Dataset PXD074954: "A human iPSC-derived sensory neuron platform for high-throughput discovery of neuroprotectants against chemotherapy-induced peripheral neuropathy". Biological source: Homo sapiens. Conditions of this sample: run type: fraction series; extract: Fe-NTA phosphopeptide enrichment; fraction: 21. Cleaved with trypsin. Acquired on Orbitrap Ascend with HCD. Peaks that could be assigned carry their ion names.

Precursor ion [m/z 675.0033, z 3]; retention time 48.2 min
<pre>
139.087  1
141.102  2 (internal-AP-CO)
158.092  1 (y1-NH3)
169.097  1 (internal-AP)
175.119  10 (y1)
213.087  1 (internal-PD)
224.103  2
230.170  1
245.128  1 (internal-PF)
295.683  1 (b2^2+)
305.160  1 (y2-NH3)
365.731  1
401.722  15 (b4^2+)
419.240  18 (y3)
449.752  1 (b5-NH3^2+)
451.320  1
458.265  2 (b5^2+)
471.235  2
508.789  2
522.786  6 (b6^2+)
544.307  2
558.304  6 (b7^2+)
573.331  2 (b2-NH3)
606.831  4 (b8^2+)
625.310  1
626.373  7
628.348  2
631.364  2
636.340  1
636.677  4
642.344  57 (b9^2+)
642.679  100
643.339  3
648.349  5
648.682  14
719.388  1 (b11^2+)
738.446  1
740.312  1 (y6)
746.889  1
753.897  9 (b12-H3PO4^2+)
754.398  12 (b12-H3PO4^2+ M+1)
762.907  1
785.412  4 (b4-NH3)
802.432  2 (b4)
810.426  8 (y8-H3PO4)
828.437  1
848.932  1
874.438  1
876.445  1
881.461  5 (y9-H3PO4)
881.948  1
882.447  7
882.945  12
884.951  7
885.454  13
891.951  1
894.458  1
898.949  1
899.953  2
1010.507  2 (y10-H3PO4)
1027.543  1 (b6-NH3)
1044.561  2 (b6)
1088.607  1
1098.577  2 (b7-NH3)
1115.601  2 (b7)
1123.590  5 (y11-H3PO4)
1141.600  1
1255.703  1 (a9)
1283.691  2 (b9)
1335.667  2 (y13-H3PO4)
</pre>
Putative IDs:
1. [+304.2071]-ERPDLEAPAPGS[+79.9663]PFR	secure
Mods: a TMTpro tag on the N-terminus and phosphorylation on S12
Formula: C80[13C]7H137N22[15N]2O29P
Precursor mass error: -0.8 ppm
Protein's organism: Homo sapiens
Measured neutral mass: 2021.988 Da
Order not shown by the fragments: E1-R2, P3-D4, P10-G11, P13-F14